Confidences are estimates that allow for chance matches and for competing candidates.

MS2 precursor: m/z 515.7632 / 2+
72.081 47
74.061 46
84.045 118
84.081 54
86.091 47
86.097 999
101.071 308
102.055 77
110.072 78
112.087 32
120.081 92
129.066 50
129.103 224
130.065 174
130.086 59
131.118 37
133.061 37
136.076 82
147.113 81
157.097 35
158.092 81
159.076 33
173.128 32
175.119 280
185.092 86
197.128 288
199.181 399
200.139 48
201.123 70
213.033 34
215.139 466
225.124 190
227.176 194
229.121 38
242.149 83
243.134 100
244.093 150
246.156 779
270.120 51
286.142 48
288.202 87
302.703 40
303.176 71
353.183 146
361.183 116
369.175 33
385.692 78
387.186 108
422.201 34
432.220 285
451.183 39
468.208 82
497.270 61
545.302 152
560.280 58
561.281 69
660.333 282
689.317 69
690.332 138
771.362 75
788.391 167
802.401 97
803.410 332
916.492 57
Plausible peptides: {"ELQDIADAR": 0.99}
Mods: none; Chemical formula: C42H71N13O17; Calculated monoisotopic mass: 1029.5091 Da; Precursor mass error: +2.7 ppm; Bond coverage: 7 of 8; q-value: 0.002; Protein match: Protein PFC0760c-like (CELE_T12D8.9, G5EFT0); Taxon: Caenorhabditis elegans; Residues the ladder does not order: E1-L2
Marked peaks: 86.097 = immonium L/I, 246.156 = y2, 215.139 = a2, 101.071 = immonium Q, 432.220 = y4, 660.333 = y6, 175.119 = y1, 225.124 = b2-H2O, 788.391 = y7, 545.302 = y5, 244.093 = internal-QD, 353.183 = b3-H2O, 84.045 = immonium E-H2O, 361.183 = y3, 243.134 = b2, 242.149 = internal-LQ, 468.208 = b4-H2O, 158.092 = y1-NH3, 385.692 = y7-H2O++, 102.055 = a1, 771.362 = y7-NH3, 112.087 = immonium R-NH3

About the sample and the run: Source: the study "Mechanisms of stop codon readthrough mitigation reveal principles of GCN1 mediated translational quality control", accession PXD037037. The study covers Caenorhabditis elegans and Homo sapiens. Digestion was done with trypsin. The spectra come from Q Exactive HF, and fragmentation was by HCD.